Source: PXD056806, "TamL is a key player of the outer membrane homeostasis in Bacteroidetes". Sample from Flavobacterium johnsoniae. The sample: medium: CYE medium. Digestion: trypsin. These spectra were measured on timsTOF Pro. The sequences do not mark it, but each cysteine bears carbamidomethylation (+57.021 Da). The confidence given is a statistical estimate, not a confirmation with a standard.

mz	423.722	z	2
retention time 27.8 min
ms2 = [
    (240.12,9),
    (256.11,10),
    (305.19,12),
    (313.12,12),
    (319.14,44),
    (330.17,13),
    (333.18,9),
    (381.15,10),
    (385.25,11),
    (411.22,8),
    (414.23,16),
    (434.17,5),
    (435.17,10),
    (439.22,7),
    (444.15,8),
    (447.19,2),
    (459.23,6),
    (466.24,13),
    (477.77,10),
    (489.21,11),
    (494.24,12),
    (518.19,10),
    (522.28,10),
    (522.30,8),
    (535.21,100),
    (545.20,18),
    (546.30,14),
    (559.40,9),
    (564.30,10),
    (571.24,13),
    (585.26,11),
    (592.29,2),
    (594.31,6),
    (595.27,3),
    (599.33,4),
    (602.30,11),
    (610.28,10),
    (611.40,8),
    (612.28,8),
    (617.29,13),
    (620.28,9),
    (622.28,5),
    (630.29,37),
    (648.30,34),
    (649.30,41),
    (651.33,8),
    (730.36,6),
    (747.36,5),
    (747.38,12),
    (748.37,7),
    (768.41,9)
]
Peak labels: y2 +YH at 319.14; y3 +D at 434.17; y4 +T at 535.21; y5 +L at 648.30; y6 +V at 747.38; y5-H2O at 630.29; internal LTD at 330.17
Proposed sequence: VVLTDYH
Certainty: 0.99
Molecular formula: C39H59N9O12
Monoisotopic mass: 845.4283 Da
Share of listed intensity explained: 36%
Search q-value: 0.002
Measured neutral mass: 845.429 Da
Peptide ends: one end was not made by the enzyme
Residues the ladder does not order: Y6-H7